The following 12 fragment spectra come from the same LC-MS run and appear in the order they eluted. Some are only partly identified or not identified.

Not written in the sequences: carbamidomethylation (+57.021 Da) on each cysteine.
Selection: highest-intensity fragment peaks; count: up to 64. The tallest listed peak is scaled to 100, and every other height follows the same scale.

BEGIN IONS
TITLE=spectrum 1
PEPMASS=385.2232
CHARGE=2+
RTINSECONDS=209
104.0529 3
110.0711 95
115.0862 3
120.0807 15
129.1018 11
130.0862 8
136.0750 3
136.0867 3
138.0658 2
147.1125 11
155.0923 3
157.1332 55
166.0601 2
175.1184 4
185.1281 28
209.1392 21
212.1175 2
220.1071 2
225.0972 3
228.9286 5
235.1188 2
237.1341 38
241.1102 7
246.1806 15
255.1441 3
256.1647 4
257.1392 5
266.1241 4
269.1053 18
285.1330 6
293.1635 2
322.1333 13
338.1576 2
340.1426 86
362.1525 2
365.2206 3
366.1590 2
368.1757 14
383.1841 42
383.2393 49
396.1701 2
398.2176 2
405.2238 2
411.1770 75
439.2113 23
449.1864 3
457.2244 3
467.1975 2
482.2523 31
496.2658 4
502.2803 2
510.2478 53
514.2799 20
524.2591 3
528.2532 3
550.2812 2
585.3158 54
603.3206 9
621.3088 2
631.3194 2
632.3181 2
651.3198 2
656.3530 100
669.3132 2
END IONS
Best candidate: IAAMHVK (99%)
Error: +0.3 ppm
Share of listed intensity explained: 74%
Order not shown by the fragments: none
Marked peaks: 656.35: y6, 110.07: imm. H, 340.14: internal-AMH, 411.18: internal-AAMH, 157.13: a2, 585.32: y5, 383.24: y3, 237.13: internal-HV, 185.13: b2, 439.21: internal-AMHV, 209.14: internal-HV-CO, 514.28: y4, 269.11: internal-MH, 246.18: y2, 368.18: internal-MHV, 129.10: y1-H2O, 147.11: y1, 130.09: y1-NH3, 241.11: internal-MH-CO, 256.16: b3, 496.27: y4-H2O, 104.05: imm. M, 524.26: b5, 293.16: y5 2+

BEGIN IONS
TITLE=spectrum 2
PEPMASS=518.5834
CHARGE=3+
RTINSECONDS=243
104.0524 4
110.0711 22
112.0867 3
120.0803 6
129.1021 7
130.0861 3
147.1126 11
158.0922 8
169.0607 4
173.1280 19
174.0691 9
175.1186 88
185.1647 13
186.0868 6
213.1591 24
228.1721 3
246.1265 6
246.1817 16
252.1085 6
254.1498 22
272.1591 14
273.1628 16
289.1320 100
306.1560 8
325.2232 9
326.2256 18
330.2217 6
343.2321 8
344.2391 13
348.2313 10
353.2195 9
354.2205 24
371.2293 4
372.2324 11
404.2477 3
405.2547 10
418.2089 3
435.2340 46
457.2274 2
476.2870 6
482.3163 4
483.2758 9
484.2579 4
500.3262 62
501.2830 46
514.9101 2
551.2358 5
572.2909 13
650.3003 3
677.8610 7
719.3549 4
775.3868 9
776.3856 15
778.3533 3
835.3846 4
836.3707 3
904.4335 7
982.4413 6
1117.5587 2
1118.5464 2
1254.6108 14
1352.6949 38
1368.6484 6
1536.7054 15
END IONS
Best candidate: GQNHNVQGFHPYR (99%)
Error: +0.0 ppm
Share of listed intensity explained: 30%
Order not shown by the fragments: G1-Q2, P11-Y12
Marked peaks: 175.12: y1, 435.23: y3, 110.07: imm. H, 776.39: y6, 1254.61: y10, 572.29: y4, 158.09: a2, 904.43: y7, 982.44: b9, 1368.65: y11, 120.08: imm. F, 186.09: b2, 551.24: b5, 169.06: b2-NH3, 835.38: b8, 719.35: y5, 112.09: imm. R-NH3, 418.21: y3-NH3, 778.35: b7, 650.30: b6, 1117.56: y9

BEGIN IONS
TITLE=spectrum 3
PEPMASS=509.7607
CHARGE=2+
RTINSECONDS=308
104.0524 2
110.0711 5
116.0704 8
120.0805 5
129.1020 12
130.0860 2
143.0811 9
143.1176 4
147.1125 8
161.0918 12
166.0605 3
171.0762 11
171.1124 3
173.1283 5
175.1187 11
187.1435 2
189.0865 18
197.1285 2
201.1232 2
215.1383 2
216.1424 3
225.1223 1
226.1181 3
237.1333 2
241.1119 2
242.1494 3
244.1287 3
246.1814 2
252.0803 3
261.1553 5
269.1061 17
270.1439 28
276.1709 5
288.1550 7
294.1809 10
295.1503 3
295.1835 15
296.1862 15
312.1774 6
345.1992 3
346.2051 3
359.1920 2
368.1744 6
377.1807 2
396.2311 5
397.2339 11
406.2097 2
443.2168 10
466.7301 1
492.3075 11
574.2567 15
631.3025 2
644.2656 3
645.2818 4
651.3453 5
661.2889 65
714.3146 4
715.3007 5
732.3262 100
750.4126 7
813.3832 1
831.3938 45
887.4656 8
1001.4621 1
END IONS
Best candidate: MHVYNINK (90%)
Error: +0.3 ppm
Share of listed intensity explained: 15%
Order not shown by the fragments: Y4-N5
Marked peaks: 269.11: b2, 129.10: y1-H2O, 147.11: y1, 887.47: y7, 750.41: y6, 368.17: b3, 261.16: y2, 651.35: y5, 110.07: imm. H, 645.28: b5, 244.13: y2-NH3, 130.09: y1-NH3, 241.11: a2, 104.05: imm. M

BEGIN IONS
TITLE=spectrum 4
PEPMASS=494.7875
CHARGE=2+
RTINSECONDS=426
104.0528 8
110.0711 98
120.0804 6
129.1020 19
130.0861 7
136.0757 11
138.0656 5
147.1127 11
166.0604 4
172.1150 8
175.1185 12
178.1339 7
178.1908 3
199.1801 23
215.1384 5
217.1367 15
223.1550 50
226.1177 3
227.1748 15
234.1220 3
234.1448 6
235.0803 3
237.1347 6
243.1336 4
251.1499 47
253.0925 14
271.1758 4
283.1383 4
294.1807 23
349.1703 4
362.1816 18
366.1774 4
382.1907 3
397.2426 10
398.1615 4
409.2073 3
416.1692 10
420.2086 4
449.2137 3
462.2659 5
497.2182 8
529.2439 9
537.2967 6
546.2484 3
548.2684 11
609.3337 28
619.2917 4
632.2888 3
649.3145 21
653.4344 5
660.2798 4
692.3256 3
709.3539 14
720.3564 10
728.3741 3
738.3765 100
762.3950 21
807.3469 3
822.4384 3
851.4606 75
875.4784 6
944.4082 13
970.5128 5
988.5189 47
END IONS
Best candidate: ILITGAADSK (90%)
Error: +0.4 ppm
Share of listed intensity explained: 17%
Order not shown by the fragments: G5-A6
Marked peaks: 199.18: a2, 762.40: y8, 649.31: y7, 129.10: y1-H2O, 227.17: b2, 548.27: y6, 147.11: y1, 130.09: y1-NH3, 234.14: y2, 875.48: y9, 420.21: y4, 349.17: y3, 632.29: y7-NH3
Another precursor seems to contribute: MLHDYIGDKDFK (3+, m/z 494.58): 294.18: y2, 382.19: b3, 409.21: y3, 497.22: b4, 660.28: b5, 709.35: y6, 822.44: y7

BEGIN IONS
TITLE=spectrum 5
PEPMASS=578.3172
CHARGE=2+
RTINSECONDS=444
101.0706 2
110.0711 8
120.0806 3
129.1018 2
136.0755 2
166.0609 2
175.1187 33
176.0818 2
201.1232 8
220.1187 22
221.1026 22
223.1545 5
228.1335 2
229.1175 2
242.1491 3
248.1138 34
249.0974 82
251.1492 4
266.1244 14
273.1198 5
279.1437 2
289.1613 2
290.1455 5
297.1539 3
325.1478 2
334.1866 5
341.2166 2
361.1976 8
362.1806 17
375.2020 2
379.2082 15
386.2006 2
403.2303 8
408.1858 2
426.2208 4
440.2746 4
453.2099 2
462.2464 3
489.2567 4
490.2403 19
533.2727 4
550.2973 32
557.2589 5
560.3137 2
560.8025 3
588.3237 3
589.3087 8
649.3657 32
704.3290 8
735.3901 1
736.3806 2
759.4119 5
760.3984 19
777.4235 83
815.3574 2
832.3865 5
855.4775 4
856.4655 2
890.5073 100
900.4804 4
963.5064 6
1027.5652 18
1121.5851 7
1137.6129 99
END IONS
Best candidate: QHIQVFIDR (99%)
Error: +0.2 ppm
Share of listed intensity explained: 73%
Order not shown by the fragments: none
Marked peaks: 890.51: y7, 777.42: y6, 249.10: b2-NH3, 248.11: b2-H2O, 175.12: y1, 649.37: y5, 550.30: y4, 490.24: b4-NH3, 760.40: y6-NH3, 1027.57: y8, 362.18: b3-NH3, 379.21: b3, 266.12: b2, 201.12: internal-ID-CO, 110.07: imm. H, 361.20: b3-H2O, 589.31: b5-NH3, 403.23: y3, 963.51: b8-H2O, 759.41: y6-H2O, 223.15: internal-HI-CO, 290.15: y2, 273.12: y2-NH3, 533.27: y4-NH3, 251.15: internal-HI, 489.26: b4-H2O, 588.32: b5-H2O, 242.15: internal-IQ, 120.08: imm. F, 341.22: internal-IQV, 736.38: b6-NH3, 228.13: internal-QV, 101.07: a1, 229.12: internal-ID, 386.20: y3-NH3, 375.20: internal-QVF, 735.39: b6-H2O

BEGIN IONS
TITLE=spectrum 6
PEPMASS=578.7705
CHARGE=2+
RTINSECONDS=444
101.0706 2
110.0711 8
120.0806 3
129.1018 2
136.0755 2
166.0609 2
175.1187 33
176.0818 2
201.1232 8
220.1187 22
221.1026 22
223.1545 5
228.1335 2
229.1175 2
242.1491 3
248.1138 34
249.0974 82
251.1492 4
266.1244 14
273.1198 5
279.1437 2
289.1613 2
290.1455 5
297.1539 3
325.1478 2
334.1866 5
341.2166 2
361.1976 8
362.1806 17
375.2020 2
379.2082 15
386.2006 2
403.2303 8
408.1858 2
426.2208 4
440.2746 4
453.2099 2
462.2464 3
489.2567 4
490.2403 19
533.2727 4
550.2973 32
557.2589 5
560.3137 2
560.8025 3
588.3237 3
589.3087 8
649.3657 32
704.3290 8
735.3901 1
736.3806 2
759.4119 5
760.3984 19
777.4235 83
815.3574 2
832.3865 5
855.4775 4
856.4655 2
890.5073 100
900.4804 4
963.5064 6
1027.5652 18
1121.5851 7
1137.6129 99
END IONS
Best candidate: (-17.03)-QNVQFMHNR (90%)
Error: +1.8 ppm
Share of listed intensity explained: 10%
Order not shown by the fragments: Q1-V3
Marked peaks: 175.12: y1, 110.07: imm. H, 704.33: y5, 557.26: y4, 832.39: y6, 426.22: y3, 120.08: imm. F, 297.15: a3, 325.15: b3, 453.21: b4, 815.36: y6-NH3, 289.16: y2, 101.07: imm. Q, 408.19: y6-NH3 2+
Another precursor seems to contribute: QHIQVFIDR (2+, m/z 578.32): 266.12: b2, 290.15: y2, 379.21: b3, 403.23: y3, 550.30: y4, 649.37: y5, 777.42: y6, 890.51: y7, 1027.57: y8

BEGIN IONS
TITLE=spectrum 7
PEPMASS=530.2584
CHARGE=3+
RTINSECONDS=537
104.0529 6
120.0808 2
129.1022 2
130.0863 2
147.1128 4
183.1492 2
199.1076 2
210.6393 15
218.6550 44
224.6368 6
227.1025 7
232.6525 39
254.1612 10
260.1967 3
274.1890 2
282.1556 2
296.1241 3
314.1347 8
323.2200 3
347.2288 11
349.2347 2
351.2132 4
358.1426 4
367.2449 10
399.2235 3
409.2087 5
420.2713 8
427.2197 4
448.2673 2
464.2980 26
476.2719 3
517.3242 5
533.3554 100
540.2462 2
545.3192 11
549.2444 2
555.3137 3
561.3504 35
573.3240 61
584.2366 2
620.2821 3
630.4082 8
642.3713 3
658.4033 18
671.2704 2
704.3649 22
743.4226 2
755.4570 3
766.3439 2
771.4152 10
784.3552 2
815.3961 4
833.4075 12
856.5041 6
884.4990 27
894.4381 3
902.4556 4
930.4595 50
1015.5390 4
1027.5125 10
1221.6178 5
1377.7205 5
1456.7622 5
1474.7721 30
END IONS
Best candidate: THELLNNFACDVR (55%)
Marked peaks: 1221.62: y10, 620.28: y5, 274.19: y2, 549.24: y4, 120.08: imm. F

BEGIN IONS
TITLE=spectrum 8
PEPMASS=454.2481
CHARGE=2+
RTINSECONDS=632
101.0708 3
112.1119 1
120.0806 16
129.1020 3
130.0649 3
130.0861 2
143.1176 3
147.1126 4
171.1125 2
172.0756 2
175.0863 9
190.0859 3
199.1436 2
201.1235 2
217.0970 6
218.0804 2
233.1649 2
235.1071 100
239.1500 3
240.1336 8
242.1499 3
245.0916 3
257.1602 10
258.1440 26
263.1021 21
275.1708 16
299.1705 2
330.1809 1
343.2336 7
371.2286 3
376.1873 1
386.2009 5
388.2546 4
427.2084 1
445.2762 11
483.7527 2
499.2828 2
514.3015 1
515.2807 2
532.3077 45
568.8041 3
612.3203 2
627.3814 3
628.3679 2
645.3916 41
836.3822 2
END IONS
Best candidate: DFLSGIQK (99%)
Error: +0.6 ppm
Share of listed intensity explained: 85%
Order not shown by the fragments: D1-F2
Marked peaks: 235.11: a2, 532.31: y5, 645.39: y6, 258.14: y2-NH3, 263.10: b2, 120.08: imm. F, 275.17: y2, 445.28: y4, 257.16: y2-H2O, 386.20: internal-SGIQ, 388.25: y3, 147.11: y1, 129.10: y1-H2O, 101.07: imm. Q, 371.23: y3-NH3, 242.15: internal-IQ, 245.09: b2-H2O, 627.38: y6-H2O, 143.12: internal-GI-CO, 515.28: y5-NH3, 130.09: y1-NH3, 201.12: internal-LS, 628.37: y6-NH3, 171.11: internal-GI, 299.17: internal-GIQ, 376.19: b3, 514.30: y5-H2O

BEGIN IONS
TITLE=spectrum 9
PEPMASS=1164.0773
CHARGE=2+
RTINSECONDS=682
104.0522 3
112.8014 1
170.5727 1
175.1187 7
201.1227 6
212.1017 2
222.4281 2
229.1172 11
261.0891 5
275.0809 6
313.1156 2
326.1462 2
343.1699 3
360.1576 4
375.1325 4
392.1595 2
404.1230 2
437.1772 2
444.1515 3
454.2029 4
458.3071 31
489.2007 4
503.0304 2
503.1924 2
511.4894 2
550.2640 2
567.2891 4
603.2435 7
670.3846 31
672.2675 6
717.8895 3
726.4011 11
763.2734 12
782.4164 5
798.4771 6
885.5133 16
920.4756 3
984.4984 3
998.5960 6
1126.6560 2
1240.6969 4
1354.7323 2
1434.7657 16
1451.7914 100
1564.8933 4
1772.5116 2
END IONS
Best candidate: DLMENCIPNNQLSKPDALVR (99%)
Error: -0.4 ppm
Share of listed intensity explained: 88%
Order not shown by the fragments: D1-L2, P15-D16, A17-V19
Marked peaks: 1451.79: y13, 458.31: y4, 670.38: y6, 1434.77: y13-NH3, 885.51: y8, 763.27: b6, 726.40: y13 2+, 229.12: b2, 175.12: y1, 603.24: b5, 201.12: a2, 798.48: y7, 275.08: internal-NC, 998.60: y9, 261.09: internal-ME, 1240.70: y11, 454.20: internal-PNNQ, 375.13: internal-MEN, 567.29: internal-PNNQL, 489.20: b4, 360.16: b3, 104.05: imm. M, 717.89: y13-NH3 2+, 984.50: y17 2+, 404.12: internal-ENC, 1126.66: y10, 1354.73: y12, 326.15: internal-PNN, 212.10: internal-PN

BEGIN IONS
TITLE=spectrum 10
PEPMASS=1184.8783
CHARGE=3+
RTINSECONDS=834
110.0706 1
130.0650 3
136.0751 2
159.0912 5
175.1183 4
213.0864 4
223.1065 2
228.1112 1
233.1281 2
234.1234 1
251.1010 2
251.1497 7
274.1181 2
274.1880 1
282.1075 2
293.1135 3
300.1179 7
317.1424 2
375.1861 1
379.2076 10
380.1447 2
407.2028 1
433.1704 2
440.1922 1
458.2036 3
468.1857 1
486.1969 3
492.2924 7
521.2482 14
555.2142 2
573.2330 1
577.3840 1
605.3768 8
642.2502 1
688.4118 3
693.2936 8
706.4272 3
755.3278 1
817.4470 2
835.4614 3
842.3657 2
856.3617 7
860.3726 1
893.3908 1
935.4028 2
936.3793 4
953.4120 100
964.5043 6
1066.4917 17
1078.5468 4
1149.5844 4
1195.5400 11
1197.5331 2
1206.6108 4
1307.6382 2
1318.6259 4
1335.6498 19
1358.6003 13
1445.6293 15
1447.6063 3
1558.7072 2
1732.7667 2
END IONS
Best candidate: LHQLLTEENAGEPDSWSSLSYEIPYGDCSVR (99%)
Error: -0.6 ppm
Share of listed intensity explained: 91%
Order not shown by the fragments: L1-H2, P13-W16, G26-D27, C28-S29
Marked peaks: 953.41: y8, 1335.65: b12, 1066.49: y9, 1445.63: y12, 521.25: y4, 1358.60: y11, 1195.54: y10, 379.21: b3, 605.38: b5, 693.29: y6, 251.15: b2, 492.29: b4, 856.36: y7, 300.12: internal-PDS, 964.50: b8, 159.09: imm. W, 1206.61: b11, 1078.55: b9, 175.12: y1, 936.38: y8-NH3, 1318.63: b12-NH3, 213.09: internal-PD, 1149.58: b10, 835.46: b7, 486.20: internal-PDSW, 706.43: b6, 293.11: internal-YE, 688.41: b6-H2O, 282.11: internal-PDS-H2O, 433.17: internal-PYGD, 380.14: internal-SYE, 1732.77: y15, 223.11: internal-SY-CO, 136.08: imm. Y, 274.12: internal-SW, 935.40: y8-H2O, 1558.71: y13, 251.10: internal-SY, 817.45: b7-H2O, 577.38: a5, 110.07: imm. H, 274.19: y2, 375.19: internal-SSLS

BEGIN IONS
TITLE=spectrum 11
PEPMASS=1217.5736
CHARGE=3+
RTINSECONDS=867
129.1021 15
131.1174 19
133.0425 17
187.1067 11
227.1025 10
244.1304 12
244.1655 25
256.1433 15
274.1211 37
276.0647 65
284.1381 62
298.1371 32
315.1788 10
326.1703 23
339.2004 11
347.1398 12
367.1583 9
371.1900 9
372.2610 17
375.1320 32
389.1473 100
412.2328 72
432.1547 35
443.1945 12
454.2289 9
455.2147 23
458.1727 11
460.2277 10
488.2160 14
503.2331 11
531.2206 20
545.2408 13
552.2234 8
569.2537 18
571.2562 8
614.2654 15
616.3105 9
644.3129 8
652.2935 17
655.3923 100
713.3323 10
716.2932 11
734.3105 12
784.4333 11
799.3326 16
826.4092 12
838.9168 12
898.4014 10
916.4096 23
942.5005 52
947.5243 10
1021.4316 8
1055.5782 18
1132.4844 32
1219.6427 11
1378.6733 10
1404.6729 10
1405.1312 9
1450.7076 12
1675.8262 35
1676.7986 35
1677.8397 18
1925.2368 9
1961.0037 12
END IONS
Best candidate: ICDVGVSLPLDENM(+15.99)TVTDPEACYIGTEPWKPK (90%)
Error: -0.0 ppm
Share of listed intensity explained: 58%
Order not shown by the fragments: I1-C2, S7-D18, P19-A21, C22-Y23, G25-T26, P28-W29, P31-K32
Marked peaks: 389.15: b3, 655.39: y5, 412.23: internal-PWK, 942.50: y8, 274.12: b2, 432.15: internal-CDVG, 1675.83: y14, 375.13: internal-CDV, 298.14: internal-PEA, 244.17: y2, 455.21: internal-PLDE, 326.17: internal-PLD, 1055.58: y9, 569.25: internal-PLDEN, 372.26: y3, 133.04: imm. C(cam), 129.10: y1-H2O, 488.22: b4, 545.24: b5, 244.13: internal-GVS, 826.41: b8-H2O, 784.43: y6, 716.29: internal-PLDENM(+15.99), 458.17: internal-PEAC, 1378.67: y11, 713.33: b7-H2O, 616.31: a6, 371.19: internal-DVGV, 644.31: b6

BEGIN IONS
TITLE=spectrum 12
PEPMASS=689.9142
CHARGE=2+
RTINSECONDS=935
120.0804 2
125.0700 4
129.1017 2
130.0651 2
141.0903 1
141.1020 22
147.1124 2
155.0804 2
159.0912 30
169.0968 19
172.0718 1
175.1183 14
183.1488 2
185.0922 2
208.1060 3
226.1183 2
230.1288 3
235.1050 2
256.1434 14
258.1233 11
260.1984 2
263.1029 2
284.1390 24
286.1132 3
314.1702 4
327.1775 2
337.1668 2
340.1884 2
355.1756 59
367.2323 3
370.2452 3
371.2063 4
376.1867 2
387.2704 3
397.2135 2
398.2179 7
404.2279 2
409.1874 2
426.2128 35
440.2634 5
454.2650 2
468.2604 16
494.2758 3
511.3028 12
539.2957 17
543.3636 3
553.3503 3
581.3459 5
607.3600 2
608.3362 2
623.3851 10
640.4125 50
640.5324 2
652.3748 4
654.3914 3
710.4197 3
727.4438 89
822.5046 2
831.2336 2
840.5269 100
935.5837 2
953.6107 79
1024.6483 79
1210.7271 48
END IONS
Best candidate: APWALLSPGVLVR (99%)
Error: +0.4 ppm
Share of listed intensity explained: 92%
Order not shown by the fragments: G9-V10, L11-V12
Marked peaks: 840.53: y8, 727.44: y7, 1024.65: y10, 953.61: y9, 355.18: b3, 640.41: y6, 1210.73: y11, 426.21: b4, 159.09: imm. W, 284.14: internal-PW, 141.10: a2, 169.10: b2, 539.30: b5, 468.26: internal-PWAL, 256.14: internal-PW-CO, 175.12: y1, 511.30: a5, 258.12: internal-WA, 623.39: y6-NH3, 398.22: a4, 581.35: internal-PWALL, 371.21: internal-WAL, 652.37: b6, 230.13: internal-WA-CO, 367.23: internal-PGVL, 654.39: y12 2+, 387.27: y3, 370.25: y3-NH3, 543.36: y5, 710.42: y7-NH3, 337.17: b3-H2O, 155.08: internal-PG, 185.09: internal-SP, 327.18: a3

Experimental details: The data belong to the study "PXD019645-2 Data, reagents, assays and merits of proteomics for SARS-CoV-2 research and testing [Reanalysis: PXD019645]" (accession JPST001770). Cell line proteomes, deep-scale with peptide fractionation; LC-MS/MS on an Orbitrap Fusion Lumos; reanalysed with MaxQuant. Protease used: trypsin. Analysis was carried out on Orbitrap Fusion Lumos.